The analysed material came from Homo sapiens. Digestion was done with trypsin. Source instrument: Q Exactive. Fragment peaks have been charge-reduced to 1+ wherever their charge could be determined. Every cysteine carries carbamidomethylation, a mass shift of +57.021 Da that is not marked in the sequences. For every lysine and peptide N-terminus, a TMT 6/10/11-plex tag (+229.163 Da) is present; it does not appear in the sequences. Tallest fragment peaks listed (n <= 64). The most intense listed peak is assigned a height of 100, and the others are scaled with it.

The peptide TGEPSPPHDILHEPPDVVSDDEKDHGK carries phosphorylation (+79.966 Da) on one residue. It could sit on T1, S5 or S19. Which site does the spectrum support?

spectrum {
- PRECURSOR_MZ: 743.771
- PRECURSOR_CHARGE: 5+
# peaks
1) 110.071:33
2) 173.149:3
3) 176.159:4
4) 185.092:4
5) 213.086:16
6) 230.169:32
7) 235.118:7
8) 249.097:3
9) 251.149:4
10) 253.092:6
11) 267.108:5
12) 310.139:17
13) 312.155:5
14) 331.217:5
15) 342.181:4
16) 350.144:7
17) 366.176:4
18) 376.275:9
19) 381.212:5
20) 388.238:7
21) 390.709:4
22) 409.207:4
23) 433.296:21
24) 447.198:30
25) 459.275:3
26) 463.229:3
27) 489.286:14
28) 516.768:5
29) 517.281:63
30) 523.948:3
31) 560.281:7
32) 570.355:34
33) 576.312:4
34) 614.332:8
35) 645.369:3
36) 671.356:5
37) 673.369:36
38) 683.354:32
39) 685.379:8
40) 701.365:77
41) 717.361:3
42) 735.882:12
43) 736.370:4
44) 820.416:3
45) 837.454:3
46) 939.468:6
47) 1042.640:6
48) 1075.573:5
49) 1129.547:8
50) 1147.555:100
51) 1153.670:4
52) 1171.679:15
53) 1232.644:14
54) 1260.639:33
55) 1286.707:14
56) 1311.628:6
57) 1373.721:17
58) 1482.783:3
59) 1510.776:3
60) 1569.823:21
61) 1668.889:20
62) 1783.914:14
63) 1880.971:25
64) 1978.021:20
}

So it is S19: TGEPSPPHDILHEPPDVVS[Phospho]DDEKDHGK. S19, not S5, is consistent with b9 at 1147.555, b10 at 1260.639 and b11 at 1373.721. Fits S19, not T1: b3 at 517.281, b9 at 1147.555 and b10 at 1260.639.

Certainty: 99%
Peak identities:
ion	m/z
imm(H)	110.071
int. PS	185.092
int. PD	213.086
tag ion	230.169
int. PH	235.118
int. HE-H2O	249.097
int. LH	251.149
int. HD	253.092
int. HE	267.108
int. PPD	310.139
int. PDV	312.155
b1	331.217
int. PHD	350.144
int. HDI	366.176
y1	376.275
b2	388.238
int. PPDV	409.207
y2	433.296
int. PPHD	447.198
int. PHDI	463.229
a3	489.286
b8^2	516.768
b3	517.281
int. PPHDI	560.281
y3	570.355
int. PHDIL	576.312
b4	614.332
a5	673.369
y4	685.379
b5	701.365
int. DDEK	717.361
y9-H3PO4^2	735.882
b13^2	820.416
y5	1042.640
b9-H2O	1129.547
b9	1147.555
y6-H2O	1153.670
y6	1171.679
a10	1232.644
b10	1260.639
y7	1286.707
b11	1373.721
a12	1482.783
b12	1510.776
y10-H3PO4	1569.823
y11-H3PO4	1668.889
y12-H3PO4	1783.914
y13-H3PO4	1880.971
y14-H3PO4	1978.021